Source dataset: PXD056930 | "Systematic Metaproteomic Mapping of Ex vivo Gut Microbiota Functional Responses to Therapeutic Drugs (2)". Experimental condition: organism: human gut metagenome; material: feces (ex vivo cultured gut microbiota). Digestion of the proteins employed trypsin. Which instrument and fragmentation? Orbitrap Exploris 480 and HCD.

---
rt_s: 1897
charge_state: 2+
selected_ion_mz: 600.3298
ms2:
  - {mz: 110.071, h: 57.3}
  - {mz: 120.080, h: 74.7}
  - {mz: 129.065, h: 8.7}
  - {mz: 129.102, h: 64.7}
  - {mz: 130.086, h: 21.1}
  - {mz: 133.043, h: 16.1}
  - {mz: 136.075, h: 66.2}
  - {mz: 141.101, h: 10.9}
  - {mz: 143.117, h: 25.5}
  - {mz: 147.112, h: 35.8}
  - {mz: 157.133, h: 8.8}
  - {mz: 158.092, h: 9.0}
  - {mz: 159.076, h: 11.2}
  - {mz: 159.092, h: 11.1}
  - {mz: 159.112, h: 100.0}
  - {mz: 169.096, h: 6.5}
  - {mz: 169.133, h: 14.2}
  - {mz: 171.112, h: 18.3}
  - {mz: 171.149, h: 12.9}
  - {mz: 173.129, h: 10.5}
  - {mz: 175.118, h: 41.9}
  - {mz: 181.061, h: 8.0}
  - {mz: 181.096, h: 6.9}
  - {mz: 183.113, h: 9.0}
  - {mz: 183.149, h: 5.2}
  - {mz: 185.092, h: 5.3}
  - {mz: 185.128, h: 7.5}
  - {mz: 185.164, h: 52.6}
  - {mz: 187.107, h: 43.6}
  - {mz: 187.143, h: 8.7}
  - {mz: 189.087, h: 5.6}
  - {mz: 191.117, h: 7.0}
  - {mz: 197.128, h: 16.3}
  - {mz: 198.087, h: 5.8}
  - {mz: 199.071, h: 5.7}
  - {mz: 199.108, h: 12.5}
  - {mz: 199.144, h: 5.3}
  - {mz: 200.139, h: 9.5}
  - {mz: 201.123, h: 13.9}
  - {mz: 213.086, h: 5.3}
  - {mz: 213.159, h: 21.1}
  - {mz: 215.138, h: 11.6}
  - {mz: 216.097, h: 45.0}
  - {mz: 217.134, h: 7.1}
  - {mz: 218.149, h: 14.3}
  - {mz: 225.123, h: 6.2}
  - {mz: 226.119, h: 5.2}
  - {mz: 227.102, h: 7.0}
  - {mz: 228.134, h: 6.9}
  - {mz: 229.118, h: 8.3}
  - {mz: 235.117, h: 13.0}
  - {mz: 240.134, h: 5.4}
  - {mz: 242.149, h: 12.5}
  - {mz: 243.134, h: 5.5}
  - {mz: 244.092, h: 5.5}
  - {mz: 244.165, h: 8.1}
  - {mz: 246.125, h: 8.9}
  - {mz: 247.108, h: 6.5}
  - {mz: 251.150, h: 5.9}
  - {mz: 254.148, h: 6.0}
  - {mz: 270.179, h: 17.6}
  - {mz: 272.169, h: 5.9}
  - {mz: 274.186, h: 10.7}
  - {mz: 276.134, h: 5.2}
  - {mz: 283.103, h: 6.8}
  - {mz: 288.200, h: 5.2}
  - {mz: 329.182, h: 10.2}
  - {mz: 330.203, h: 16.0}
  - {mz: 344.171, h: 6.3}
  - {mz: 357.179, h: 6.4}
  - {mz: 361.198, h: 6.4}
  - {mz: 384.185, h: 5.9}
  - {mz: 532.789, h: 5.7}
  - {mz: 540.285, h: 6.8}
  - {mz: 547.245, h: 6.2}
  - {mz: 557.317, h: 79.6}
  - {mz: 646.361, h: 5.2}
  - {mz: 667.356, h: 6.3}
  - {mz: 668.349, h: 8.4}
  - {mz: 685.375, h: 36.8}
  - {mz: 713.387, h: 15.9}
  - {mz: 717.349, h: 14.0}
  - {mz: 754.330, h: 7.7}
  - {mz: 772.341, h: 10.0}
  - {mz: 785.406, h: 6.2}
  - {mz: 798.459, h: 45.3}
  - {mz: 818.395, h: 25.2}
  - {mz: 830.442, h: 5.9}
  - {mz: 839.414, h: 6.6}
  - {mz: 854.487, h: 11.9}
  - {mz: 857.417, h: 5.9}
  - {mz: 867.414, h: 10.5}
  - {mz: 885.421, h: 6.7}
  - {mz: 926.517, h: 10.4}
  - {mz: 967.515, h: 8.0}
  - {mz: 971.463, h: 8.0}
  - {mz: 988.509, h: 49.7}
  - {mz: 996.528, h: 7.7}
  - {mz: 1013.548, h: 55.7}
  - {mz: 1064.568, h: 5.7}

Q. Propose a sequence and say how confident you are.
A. {"SVSQLQPVWR": 0.99}

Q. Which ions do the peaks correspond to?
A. y1 175.12 | y2 361.20 | y4 557.32 | y5 685.38 | y6 798.46 | y7 926.52 | y8 1013.55 | b2 187.11 | y1-NH3 158.09 | y2-NH3 344.17 | y5-NH3 668.35 | y8-NH3 996.53 | b2-H2O 169.10 | b4-H2O 384.19 | a2 159.11 | int(SQL) 329.18 | immonium W 159.09

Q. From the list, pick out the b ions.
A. b2.